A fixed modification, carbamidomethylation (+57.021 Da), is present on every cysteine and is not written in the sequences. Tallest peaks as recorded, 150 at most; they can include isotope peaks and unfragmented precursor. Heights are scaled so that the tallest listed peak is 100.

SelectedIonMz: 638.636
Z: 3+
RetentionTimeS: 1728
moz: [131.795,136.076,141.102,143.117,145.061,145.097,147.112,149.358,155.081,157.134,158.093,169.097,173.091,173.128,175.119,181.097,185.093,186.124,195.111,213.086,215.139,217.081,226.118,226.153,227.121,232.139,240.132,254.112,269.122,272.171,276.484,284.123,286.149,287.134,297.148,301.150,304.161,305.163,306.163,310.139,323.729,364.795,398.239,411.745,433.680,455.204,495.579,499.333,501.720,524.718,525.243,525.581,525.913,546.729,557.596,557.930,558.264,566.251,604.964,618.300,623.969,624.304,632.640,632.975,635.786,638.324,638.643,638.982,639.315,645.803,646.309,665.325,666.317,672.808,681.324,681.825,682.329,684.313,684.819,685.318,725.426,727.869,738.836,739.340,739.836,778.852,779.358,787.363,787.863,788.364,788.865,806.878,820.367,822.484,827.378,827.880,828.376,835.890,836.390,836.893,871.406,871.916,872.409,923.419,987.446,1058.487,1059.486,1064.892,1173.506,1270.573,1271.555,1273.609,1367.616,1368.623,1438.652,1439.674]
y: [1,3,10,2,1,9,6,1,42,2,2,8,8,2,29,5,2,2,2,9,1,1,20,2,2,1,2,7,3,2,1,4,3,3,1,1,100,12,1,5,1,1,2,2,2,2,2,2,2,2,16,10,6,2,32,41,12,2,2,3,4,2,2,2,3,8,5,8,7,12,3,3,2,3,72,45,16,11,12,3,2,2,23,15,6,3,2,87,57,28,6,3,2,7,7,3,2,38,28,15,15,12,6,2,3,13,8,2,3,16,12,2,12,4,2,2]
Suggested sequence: ATAPPDAPNREEVFDER 99%
PTMs: none; Elemental formula: C81H124N24O30; Calculated mass: 1912.8915 Da; Share of listed intensity explained: 75%; Bonds covered: 10 of 16; Taxon: Homo sapiens; Observed mass: 1912.886 Da
Assignments:
- 304.16: y(2)
- 787.36: y(13)²⁺
- 681.32: y(11)²⁺
- 787.86: y(13)²⁺ isotope
- 681.83: y(11)²⁺ isotope
- 155.08: b(2)-H2O
- 557.93: y(14)³⁺ isotope
- 835.89: y(14)²⁺
- 557.60: y(14)³⁺
- 175.12: y(1)
- 788.36: y(13)²⁺ 2nd isotope
- 836.39: y(14)²⁺ isotope
- 738.84: y(12)²⁺
- 226.12: b(3)-H2O
- 682.33: y(11)²⁺ 2nd isotope
- 739.34: y(12)²⁺ isotope
- 871.41: y(15)²⁺
- 836.89: y(14)²⁺ 2nd isotope
- 558.26: y(14)³⁺ 2nd isotope
- 305.16: y(2) isotope
- 645.80: y(10)²⁺
- 141.10: internal AP-CO
- 145.10: a(2)
- 213.09: internal PD
- 169.10: internal AP
- 173.09: b(2)
- 827.38: y(14)-NH3²⁺
- 739.84: y(12)²⁺ 2nd isotope
- 788.87: y(13)²⁺ 3rd isotope
- 310.14: internal PPD
- 284.12: internal PDA
- 778.85: y(13)-NH3²⁺
- 672.81: y(11)-NH3²⁺
- 646.31: y(10)²⁺ isotope
- 287.13: y(2)-NH3
- 286.15: y(2)-H2O
- 827.88: y(14)-NH3²⁺ isotope
- 665.33: y(5)
- 185.09: internal PD-CO
- 566.25: y(4)
- 828.38: y(14)-NH3²⁺ 2nd isotope
- 158.09: y(1)-NH3
- 195.11: internal PP
- 666.32: b(13)-NH3²⁺
- 779.36: y(13)-NH3²⁺ isotope
- 227.12: b(3)-H2O isotope
- 306.16: y(2) 2nd isotope

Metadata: Species: Homo sapiens. The sample: clinical group: rheumatoid arthritis; material: CD4+ T cells; treatment: tocilizumab; time: 4 months; method: LC-MS/MS Q Exactive. Fragmentation = HCD.